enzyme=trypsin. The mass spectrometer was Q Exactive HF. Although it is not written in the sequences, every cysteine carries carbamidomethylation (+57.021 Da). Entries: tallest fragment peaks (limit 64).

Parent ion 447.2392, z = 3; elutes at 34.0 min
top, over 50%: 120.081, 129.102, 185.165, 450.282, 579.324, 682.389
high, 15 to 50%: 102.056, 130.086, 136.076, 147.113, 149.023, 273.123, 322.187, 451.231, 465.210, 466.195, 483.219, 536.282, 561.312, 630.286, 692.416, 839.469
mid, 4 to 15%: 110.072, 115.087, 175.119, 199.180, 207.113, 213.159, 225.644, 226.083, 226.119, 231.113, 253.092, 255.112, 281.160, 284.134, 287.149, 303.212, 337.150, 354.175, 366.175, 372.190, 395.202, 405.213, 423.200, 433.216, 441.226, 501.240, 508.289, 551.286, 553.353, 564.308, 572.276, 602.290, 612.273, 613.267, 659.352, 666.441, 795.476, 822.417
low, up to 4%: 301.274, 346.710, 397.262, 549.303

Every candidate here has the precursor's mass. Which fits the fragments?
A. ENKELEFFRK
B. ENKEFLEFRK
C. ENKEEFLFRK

Answer B: ENKEFLEFRK.

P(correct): 0.99
Peak annotations: 120.08 -> immonium F, 579.32 -> y4, 450.28 -> y3, 129.10 -> y1-H2O, 483.22 -> b4-H2O, 630.29 -> b5-H2O, 102.06 -> a1, 692.42 -> y5, 561.31 -> y4-H2O, 147.11 -> y1, 130.09 -> y1-NH3, 839.47 -> y6, 433.22 -> EFR internal, 281.16 -> y4-H2O++, 501.24 -> b4, 225.64 -> y3++, 354.18 -> b3-H2O, 405.21 -> KEF internal, 441.23 -> p-H2O+++, 372.19 -> b3, 303.21 -> y2, 226.08 -> b2-H2O, 346.71 -> y5++